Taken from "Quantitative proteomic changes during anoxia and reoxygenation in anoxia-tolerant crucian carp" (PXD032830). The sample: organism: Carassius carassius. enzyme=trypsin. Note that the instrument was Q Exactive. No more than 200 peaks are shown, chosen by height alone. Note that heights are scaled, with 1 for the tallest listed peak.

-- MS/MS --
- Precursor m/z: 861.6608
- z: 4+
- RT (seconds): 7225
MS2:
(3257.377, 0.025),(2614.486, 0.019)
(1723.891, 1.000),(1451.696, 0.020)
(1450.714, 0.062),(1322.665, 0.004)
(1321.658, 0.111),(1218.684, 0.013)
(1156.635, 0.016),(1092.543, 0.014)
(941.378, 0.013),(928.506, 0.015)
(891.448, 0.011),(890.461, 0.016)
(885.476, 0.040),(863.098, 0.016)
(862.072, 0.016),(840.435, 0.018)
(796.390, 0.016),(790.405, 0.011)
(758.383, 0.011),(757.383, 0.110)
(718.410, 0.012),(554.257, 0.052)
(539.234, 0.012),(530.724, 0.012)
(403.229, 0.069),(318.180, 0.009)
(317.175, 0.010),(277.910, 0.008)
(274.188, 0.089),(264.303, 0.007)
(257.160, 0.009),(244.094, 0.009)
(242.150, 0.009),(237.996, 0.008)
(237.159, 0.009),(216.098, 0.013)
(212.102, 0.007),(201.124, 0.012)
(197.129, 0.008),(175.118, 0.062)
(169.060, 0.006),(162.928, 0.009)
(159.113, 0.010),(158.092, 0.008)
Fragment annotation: 175.118 [y1 +R], 403.229 [y3 +VE], 757.383 [y6 +PEQ], 885.476 [y7 +K], 1156.635 [y10 +TGL], 539.234 [b9 2+], 158.092 [y1-NH3], 169.060 [b2-H2O], 758.383 [y6 iso1]
Interpretation: EGSTHNWQHVIDQIGMFC[Carbamidomethyl]FTGLKPEQVER
Reliability: 0.60
Competing matches: something else, probability 0.40
Neutral mass: 3442.614 Da